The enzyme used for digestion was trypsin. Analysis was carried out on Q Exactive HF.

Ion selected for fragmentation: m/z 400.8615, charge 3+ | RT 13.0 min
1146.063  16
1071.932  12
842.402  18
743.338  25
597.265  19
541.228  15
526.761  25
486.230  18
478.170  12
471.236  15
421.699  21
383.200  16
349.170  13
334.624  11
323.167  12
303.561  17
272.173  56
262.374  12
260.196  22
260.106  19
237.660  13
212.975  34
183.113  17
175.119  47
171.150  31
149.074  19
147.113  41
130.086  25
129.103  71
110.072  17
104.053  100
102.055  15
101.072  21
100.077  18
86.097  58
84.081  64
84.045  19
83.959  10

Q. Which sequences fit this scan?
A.
1. MQVVEQHSDK (99%)

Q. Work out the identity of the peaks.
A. 84.045 Imm-E-H2O, 84.081 Imm-K-NH3, 101.072 Imm-Q, 102.055 Imm-E, 104.053 Imm-M, 110.072 Imm-H, 129.103 y1-H2O, 130.086 y1-NH3, 147.113 y1, 260.106 b2, 349.170 y3, 421.699 y7^2+, 471.236 y8^2+, 486.230 y4, 526.761 y9-NH3^2+, 597.265 y5-NH3, 743.338 y6, 842.402 y7

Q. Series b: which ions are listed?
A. b2.

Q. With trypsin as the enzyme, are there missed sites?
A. No site was missed.